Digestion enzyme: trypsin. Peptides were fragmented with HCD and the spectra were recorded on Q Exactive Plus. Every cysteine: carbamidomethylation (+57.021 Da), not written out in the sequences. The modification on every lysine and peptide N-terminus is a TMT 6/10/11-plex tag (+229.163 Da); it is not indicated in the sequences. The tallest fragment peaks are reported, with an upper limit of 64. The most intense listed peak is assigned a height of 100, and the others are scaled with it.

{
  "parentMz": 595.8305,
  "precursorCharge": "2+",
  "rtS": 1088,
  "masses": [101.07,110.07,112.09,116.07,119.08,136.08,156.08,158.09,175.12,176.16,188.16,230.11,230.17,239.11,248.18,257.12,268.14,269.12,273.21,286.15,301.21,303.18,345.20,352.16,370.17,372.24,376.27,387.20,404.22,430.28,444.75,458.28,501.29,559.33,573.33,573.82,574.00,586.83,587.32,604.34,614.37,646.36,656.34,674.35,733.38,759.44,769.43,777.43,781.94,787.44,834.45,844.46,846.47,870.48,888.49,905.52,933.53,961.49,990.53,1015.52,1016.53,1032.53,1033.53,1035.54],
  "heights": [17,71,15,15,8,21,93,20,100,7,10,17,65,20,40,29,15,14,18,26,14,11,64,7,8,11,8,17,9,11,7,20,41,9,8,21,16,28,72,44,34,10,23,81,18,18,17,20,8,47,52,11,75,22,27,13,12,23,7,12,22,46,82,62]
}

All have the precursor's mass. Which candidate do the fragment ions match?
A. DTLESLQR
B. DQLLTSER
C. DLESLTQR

C, i.e. DLESLTQR. b and y ions matched: 7 for A, 4 for B and 12 for C.

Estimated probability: 99%
Ions assigned: Imm-Q at 101.07; Imm-R-NH3 at 112.09; y1-NH3 at 158.09; y1 at 175.12; int(TQ) at 230.11; intact tag at 230.17; y2-NH3 at 286.15; y2 at 303.18; b1 at 345.20; y3-NH3 at 387.20; y3 at 404.22; a2 at 430.28; b2 at 458.28; a3 at 559.33; prec-H2O 2+ at 586.83; b3 at 587.32; y5 at 604.34; a4 at 646.36; b4-H2O at 656.34; b4 at 674.35; y6 at 733.38; a5 at 759.44; b5-H2O at 769.43; b5 at 787.44; y7 at 846.47; b6-H2O at 870.48; b6 at 888.49